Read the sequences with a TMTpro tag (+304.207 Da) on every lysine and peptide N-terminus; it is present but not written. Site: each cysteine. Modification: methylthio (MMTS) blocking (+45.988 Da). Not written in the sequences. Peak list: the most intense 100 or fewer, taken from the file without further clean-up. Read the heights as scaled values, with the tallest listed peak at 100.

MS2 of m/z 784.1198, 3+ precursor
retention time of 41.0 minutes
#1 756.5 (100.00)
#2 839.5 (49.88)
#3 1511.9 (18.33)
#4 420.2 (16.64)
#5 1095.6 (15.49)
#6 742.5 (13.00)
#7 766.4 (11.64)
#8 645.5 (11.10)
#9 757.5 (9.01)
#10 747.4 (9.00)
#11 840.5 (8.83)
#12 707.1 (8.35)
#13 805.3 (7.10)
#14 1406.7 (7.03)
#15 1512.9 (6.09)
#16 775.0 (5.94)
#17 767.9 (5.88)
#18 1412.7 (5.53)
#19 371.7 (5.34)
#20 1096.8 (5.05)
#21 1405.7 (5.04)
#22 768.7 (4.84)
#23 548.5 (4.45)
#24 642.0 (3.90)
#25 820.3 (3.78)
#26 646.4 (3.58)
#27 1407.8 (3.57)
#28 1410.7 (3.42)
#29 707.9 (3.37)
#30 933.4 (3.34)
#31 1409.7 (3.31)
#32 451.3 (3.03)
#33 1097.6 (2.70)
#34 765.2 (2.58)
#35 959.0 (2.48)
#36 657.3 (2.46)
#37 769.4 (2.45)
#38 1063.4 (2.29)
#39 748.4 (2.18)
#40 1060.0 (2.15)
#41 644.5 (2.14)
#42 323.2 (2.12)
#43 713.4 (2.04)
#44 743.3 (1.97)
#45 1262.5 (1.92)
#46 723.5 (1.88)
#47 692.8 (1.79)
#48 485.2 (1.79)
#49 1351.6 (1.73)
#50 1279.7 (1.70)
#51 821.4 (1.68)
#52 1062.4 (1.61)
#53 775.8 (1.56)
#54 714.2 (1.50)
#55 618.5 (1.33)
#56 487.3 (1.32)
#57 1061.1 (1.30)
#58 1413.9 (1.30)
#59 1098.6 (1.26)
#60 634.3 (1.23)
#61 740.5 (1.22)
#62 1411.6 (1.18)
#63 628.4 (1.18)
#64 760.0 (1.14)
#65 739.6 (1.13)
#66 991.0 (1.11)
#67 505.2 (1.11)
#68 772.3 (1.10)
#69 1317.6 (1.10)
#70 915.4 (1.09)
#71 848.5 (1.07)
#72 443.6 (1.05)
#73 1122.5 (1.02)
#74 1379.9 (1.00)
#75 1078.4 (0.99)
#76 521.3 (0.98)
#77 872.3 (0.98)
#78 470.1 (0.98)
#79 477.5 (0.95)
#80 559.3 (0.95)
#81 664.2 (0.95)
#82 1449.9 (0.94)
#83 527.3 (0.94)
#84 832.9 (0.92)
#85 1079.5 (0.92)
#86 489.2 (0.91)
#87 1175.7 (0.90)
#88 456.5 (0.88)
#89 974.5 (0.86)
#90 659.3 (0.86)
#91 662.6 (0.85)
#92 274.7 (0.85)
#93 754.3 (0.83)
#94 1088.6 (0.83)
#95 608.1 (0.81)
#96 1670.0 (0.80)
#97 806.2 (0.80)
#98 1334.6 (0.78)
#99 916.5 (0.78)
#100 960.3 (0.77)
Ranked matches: {"ESSGGEKEVPPPPK": "99%"}
Mods: only the fixed ones | Chemical formula: C86[13C]21H175N19[15N]6O32 | Monoisotopic mass: 2349.3362 Da | Matched intensity: 59% | Backbone bonds with an ion: 7 of 13 | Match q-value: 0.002 | Source protein: Protein SON (SON, P18583) | Order taken from the database: S2-E8
Marked peaks: 323.2 y(3) 2+, 371.7 y(4) 2+, 420.2 y(5) 2+, 451.3 y(1), 548.5 y(2), 645.5 y(3), 646.4 y(3) isotope, 707.1 b(8) 2+, 742.5 y(4), 747.4 b(9)-H2O 2+, 756.5 b(9) 2+, 839.5 y(5), 840.5 y(5) isotope, 959.0 y(13) 2+, 1412.7 b(8), 1511.9 b(9), 1512.9 b(9) isotope

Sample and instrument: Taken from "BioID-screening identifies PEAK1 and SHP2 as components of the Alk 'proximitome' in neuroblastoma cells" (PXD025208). The analysed material came from Homo sapiens. Sample conditions: strain: neuroblastoma cell line expressing inducible ALK-BirA*; material: cells; extract: streptavidin pull-down of biotinylated proteins. Cleaved with trypsin. Instrument: Orbitrap Fusion Lumos, CID. The fragment scans are low resolution (about ±0.5 m/z).